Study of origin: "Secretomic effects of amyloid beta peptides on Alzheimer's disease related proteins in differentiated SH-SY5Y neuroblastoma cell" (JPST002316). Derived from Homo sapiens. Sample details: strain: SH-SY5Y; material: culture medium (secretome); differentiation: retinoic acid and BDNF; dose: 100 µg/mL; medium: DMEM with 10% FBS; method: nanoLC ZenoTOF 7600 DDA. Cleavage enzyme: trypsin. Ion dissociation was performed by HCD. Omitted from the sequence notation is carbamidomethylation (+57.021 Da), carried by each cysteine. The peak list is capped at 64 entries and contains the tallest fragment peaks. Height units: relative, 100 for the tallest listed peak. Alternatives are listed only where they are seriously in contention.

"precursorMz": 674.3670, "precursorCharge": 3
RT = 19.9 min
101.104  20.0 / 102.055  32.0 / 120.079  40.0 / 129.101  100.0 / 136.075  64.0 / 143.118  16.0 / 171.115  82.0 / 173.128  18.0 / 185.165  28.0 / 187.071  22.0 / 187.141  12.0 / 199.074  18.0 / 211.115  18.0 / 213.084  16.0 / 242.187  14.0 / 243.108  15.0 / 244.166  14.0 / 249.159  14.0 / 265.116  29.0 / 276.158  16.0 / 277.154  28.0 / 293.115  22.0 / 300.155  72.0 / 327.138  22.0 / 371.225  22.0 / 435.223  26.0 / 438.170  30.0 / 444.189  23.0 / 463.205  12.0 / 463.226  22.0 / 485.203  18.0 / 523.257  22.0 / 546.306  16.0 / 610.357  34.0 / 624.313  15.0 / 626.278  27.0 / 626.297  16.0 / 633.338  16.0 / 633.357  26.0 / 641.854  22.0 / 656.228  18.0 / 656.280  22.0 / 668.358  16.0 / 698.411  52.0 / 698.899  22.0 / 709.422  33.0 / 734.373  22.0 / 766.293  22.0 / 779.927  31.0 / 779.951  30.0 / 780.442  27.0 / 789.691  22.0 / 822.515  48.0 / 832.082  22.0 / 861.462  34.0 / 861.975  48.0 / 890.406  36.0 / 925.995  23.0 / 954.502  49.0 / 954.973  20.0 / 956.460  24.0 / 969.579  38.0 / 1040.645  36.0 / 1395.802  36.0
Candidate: LGEYYLQNAFLVAYTKK
Conf.: 0.99
Molecular formula: C97H145N21O26
Precursor error: +6.0 ppm
Backbone bonds with an ion: 10 of 16
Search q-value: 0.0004
Taxon: Homo sapiens
Observed mass: 2020.079 Da
Order not fixed by the main ion series: Q7-A9, A13-K17
Annotation: 102.055 is imm(E), 120.079 is imm(F), 129.101 is y1-H2O, 136.075 is imm(Y), 143.118 is a2, 171.115 is b2, 187.071 is internal-GE, 243.108 is internal-QN, 249.159 is internal-YL-CO, 277.154 is internal-YL, 293.115 is internal-EY, 300.155 is b3, 327.138 is internal-YY, 435.223 is a4, 463.226 is b4, 610.357 is y5, 626.278 is b5, 633.357 is y11-NH3(2+), 641.854 is y11(2+), 668.358 is prec-H2O(3+), 698.411 is y12(2+), 709.422 is y6, 779.927 is y13(2+), 822.515 is y7, 861.462 is y14(2+), 925.995 is y15(2+), 954.502 is y16(2+), 969.579 is y8, 1395.802 is y12